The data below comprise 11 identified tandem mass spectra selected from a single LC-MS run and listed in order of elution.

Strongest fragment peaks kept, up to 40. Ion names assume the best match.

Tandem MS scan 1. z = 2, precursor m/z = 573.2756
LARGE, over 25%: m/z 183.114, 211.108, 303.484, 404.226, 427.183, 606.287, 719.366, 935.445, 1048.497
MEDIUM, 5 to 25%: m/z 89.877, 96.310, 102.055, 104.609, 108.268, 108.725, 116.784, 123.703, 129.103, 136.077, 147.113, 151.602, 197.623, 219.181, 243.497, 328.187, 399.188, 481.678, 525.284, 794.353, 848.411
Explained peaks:
- immonium E, 102.055
- y1-H2O, 129.103
- y1, 147.113
- a2, 183.114
- b2, 211.108
- b4, 399.188
- y7, 848.411
- y8, 935.445
Top hit: [Gln->pyro-Glu]-QVSTEEGERK
Assignment confidence: strong
Monoisotopic mass: 1144.5360 Da
Protein match: Ras-related protein Rab6 (Rab6, O18334)
Residues: 134-143
Taxon: Drosophila melanogaster

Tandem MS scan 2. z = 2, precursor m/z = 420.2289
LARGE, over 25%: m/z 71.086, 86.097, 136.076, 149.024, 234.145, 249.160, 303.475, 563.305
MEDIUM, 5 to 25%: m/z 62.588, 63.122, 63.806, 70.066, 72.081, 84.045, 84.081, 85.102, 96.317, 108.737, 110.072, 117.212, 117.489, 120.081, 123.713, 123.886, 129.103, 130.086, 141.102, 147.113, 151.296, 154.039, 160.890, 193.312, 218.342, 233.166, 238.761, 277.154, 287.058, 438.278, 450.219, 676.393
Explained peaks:
- immonium E-H2O, 84.045
- immonium K-NH3, 84.081
- immonium L/I, 86.097
- y1-H2O, 129.103
- y1-NH3, 130.086
- immonium Y, 136.076
- y1, 147.113
- y2, 234.145
- a2, 249.160
- b2, 277.154
- y4, 450.219
- y5, 563.305
- y6, 676.393
Top hit: YLLSESK
Assignment confidence: very strong
Monoisotopic mass: 838.4436 Da
Protein match: Ero1-like protein (Ero1L, Q9V3A6)
Residues: 276-282
Taxon: Drosophila melanogaster

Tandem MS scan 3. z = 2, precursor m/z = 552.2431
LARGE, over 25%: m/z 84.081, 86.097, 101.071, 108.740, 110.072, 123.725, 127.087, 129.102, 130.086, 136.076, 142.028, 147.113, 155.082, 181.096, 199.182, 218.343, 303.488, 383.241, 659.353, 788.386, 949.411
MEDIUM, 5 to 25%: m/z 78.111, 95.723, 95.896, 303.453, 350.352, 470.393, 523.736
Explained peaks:
- immonium K-NH3, 84.081
- immonium H, 110.072
- a2, 127.087
- y1-H2O, 129.102
- y1-NH3, 130.086
- y1, 147.113
- b2, 155.082
- y3, 383.241
- y8(2+), 523.736
- y5, 659.353
- y7, 949.411
Top hit: GPC[+58.0055]EEFHVK
Assignment confidence: strong

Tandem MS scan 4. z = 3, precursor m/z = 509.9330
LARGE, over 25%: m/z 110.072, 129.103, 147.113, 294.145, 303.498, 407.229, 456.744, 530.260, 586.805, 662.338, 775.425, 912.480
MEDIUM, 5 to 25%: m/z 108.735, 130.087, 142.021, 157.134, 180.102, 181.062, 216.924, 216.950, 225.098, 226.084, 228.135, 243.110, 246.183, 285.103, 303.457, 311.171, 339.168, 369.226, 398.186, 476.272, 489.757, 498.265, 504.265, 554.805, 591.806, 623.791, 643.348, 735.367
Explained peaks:
- immonium H, 110.072
- y1-H2O, 129.103
- y1-NH3, 130.087
- y1, 147.113
- b2-H2O, 225.098
- b2-NH3, 226.084
- int(NI), 228.135
- b2, 243.110
- y2, 246.183
- int(M[Oxidation]H), 285.103
- b3-NH3, 339.168
- int(IM[Oxidation]H), 398.186
- y8(2+), 456.744
- y4, 476.272
- y9-CH4SO(2+), 498.265
- y9(2+), 530.260
- y10-CH4SO(2+), 554.805
- y10(2+), 586.805
- y11(2+), 643.348
- y6, 662.338
- b6-H2O, 735.367
- y7, 775.425
- y8, 912.480
Top hit: QNIIM[Oxidation]HLGEETVK
Assignment confidence: very strong
Monoisotopic mass: 1526.7763 Da
Protein match: Phosphomannomutase (Pmm2, Q9VTZ6)
Residues: 91-103
Taxon: Drosophila melanogaster

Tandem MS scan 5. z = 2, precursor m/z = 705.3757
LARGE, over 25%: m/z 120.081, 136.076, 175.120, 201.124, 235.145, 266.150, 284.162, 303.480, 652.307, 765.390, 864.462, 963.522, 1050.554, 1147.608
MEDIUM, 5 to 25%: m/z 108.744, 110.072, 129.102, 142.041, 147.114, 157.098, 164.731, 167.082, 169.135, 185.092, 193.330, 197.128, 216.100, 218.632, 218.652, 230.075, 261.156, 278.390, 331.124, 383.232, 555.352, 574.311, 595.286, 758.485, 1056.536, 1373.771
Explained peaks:
- immonium F, 120.081
- immonium Y, 136.076
- int(PS-CO), 157.098
- int(PS-H2O), 167.082
- y1, 175.120
- int(PS), 185.092
- int(GGT), 216.100
- a2, 235.145
- int(PSV-H2O), 266.150
- int(PSV), 284.162
- int(PSVV), 383.232
- y11(2+), 574.311
- y5, 595.286
- y6, 652.307
- y7, 765.390
- y8, 864.462
- y9, 963.522
- y10, 1050.554
- y11, 1147.608
Top hit: VYPSVVLGGTFDR
Assignment confidence: very strong
Monoisotopic mass: 1408.7351 Da

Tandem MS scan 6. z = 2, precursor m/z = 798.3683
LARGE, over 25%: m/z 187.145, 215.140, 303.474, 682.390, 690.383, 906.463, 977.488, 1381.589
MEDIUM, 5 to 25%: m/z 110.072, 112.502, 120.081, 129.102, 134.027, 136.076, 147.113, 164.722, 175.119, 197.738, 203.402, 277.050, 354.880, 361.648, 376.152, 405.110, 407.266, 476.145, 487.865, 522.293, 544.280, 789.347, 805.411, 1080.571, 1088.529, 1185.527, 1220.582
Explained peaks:
- immonium F, 120.081
- y1-H2O, 129.102
- y1, 147.113
- a2, 187.145
- b2, 215.140
- int(C[+58.0055]D), 277.050
- b3, 376.152
- int(C[+58.0055]DQ), 405.110
- y3, 407.266
- int(C[+58.0055]DQA), 476.145
- y4, 522.293
- y10-H2O(2+), 544.280
- y6, 690.383
- y7, 805.411
- y8, 906.463
- y9, 977.488
- y10-NH3, 1088.529
- y11, 1220.582
- y12, 1381.589
Top hit: TLC[+58.0055]DQATDPADFIK
Assignment confidence: strong
Protein match: Vinculin (Vinc, O46037)
Residues: 597-610
Taxon: Drosophila melanogaster

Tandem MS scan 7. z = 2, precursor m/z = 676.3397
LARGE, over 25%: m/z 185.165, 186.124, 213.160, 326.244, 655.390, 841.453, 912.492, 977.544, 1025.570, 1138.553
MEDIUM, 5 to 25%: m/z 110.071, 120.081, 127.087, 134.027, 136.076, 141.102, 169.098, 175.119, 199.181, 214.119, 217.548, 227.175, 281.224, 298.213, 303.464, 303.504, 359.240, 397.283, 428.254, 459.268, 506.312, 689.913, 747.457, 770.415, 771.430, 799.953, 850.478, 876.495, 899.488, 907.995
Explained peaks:
- immonium F, 120.081
- y1, 175.119
- a2, 186.124
- b2, 214.119
- y3, 359.240
- y4, 506.312
- y7, 747.457
- y8, 876.495
- y9, 977.544
- y10, 1138.553
Top hit: NVC[+58.0055]TEAGLFAIR
Assignment confidence: strong

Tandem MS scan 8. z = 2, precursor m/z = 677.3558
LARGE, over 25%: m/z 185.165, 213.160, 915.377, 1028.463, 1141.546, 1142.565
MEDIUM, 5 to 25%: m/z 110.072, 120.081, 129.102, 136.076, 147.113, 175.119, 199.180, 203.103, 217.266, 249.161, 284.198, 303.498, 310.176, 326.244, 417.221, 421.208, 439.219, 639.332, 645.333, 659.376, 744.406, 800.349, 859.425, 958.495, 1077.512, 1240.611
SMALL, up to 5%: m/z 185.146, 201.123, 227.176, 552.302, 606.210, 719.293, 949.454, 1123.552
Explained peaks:
- y1-H2O, 129.102
- immonium Y, 136.076
- y1, 147.113
- a2, 185.165
- int(LL-CO), 199.180
- int(SL), 201.123
- b2, 213.160
- int(LL), 227.176
- y2, 310.176
- b3, 326.244
- y3-H2O, 421.208
- y3, 439.219
- y4, 552.302
- y5, 639.332
- y6, 800.349
- y7, 915.377
- y8, 1028.463
- y9, 1141.546
- y10, 1240.611
Top hit: IVLLDC[+58.0055]SLEYK
Assignment confidence: strong
Protein match: T-complex protein 1 subunit gamma (CCT3, P48605)
Residues: 240-250
Taxon: Drosophila melanogaster
Probable co-eluting peptide: LVAIVDVIDQNR (2+, m/z 677.89): y1 175.119, b3 284.198, y3 417.221, y5 645.333, y7 859.425, y8 958.495

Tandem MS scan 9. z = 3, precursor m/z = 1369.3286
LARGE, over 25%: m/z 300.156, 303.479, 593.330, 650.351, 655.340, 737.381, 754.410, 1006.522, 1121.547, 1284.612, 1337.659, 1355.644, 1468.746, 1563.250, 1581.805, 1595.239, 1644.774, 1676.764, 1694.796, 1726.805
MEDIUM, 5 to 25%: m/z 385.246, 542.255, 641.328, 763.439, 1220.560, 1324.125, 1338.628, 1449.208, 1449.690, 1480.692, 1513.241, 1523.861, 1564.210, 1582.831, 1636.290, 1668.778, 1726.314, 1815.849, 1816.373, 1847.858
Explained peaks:
- b3, 300.156
- y5, 593.330
- y6, 650.351
- b6, 655.340
- b7-NH3, 737.381
- b7, 754.410
- y7, 763.439
- y9, 1006.522
- y10, 1121.547
- y11, 1284.612
- y12-NH3, 1338.628
- y12, 1355.644
- y13, 1468.746
- y26(2+), 1480.692
- y28-CH4SO(2+), 1563.250
- y14, 1581.805
- y28(2+), 1595.239
- y29-CH4SO(2+), 1644.774
- y29(2+), 1676.764
- y30(2+), 1726.314
- y30(2+) iso1, 1726.805
Top hit: IADINQVYTQNAEM[+15.9949]RPLGC[+58.0055]SM[+15.9949]VLIAYDNEIGPSVYK
Assignment confidence: strong
Protein match: Proteasome subunit alpha type-6 (Prosalpha1, Q9XZJ4)
Residues: 118-153
Taxon: Drosophila melanogaster

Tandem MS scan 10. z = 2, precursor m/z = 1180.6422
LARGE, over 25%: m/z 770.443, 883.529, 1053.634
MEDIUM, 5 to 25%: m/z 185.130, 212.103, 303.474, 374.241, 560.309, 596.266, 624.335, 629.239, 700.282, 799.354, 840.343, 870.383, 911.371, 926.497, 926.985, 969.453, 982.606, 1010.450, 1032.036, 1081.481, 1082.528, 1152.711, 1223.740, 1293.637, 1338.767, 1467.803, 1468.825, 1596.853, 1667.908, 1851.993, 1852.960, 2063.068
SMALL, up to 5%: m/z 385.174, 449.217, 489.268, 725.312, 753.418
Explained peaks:
- b2, 185.130
- int(PN), 212.103
- y3, 374.241
- int(PSAE), 385.174
- y4, 489.268
- y5, 560.309
- int(PNPSAE), 596.266
- int(PLADNL), 624.335
- int(PSAEED), 629.239
- y7-NH3, 753.418
- y7, 770.443
- y8, 883.529
- y18(2+), 926.497
- y9, 982.606
- y20(2+), 1032.036
- y10, 1053.634
- y11, 1152.711
- y12, 1223.740
- y13, 1338.767
- y14, 1467.803
- y15, 1596.853
- y16, 1667.908
- y18, 1851.993
- y20, 2063.068
Top hit: ALIPNPSAEEDAVAVIPLADNLK
Assignment confidence: very strong
Monoisotopic mass: 2359.2635 Da
Protein match: Blanks (blanks, Q9VRL8)
Residues: 22-44
Taxon: Drosophila melanogaster

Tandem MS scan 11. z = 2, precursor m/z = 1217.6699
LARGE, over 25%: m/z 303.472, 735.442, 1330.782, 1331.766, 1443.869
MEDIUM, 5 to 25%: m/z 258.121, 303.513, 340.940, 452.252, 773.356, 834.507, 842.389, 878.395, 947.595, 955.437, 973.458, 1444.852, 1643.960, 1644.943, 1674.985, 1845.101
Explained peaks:
- y4, 452.252
- y7, 735.442
- b7-H2O, 773.356
- y8, 834.507
- b8, 878.395
- y9, 947.595
- b9-H2O, 973.458
- y13, 1330.782
- y14, 1443.869
- y16, 1643.960
Top hit: DSLQM[Oxidation]SLSLLPTNALVGLITFGK
Assignment confidence: strong
Monoisotopic mass: 2433.3189 Da
Protein match: Protein transport protein SEC23 (Sec23, A0A0B4K5Z8)
Residues: 149-171
Taxon: Drosophila melanogaster

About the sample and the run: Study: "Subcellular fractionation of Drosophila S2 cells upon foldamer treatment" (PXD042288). The biological material was derived from Drosophila melanogaster. Cells were separated with a subcellular protein fractionation kit with an adapted MNase step, then digested by iST with SP3. Peptides were run on nanoLC C18 with a 50-min gradient and DDA on a Q Exactive HF or Orbitrap Exploris 480. Recorded for this sample: material: cultured cells; medium: Schneider's Drosophila medium; time: 48 h. Protein cleavage by trypsin. Acquired on Q Exactive HF with HCD.